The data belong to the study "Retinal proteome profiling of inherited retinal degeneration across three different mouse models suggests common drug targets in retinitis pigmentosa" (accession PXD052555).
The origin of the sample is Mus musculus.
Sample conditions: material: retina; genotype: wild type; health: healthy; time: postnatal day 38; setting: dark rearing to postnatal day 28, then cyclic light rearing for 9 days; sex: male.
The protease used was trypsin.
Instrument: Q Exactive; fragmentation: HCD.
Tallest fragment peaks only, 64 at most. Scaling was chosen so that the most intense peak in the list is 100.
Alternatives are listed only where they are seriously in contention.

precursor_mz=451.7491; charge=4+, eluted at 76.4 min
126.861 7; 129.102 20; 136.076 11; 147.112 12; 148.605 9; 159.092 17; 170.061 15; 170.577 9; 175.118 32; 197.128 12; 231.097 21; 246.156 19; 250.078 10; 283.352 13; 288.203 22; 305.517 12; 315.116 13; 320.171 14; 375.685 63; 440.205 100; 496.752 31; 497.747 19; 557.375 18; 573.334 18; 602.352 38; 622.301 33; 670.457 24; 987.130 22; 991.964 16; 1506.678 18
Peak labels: y1 +K 147.112; y5 602.352; b5 622.301; b6^2+ +Q 375.685; b7^2+ +E 440.205; b8^2+ +L 496.752; y1-H2O 129.102
Rank 1: RAQEHQELPLDLNLK
Certainty: 0.90
Monoisotopic mass: 1802.9639 Da
Precursor mass error: +1.9 ppm
Matched intensity: 45%
Bond coverage: 6 of 14
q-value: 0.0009
From protein: Retinal guanylyl cyclase 1 (Gucy2e, P52785)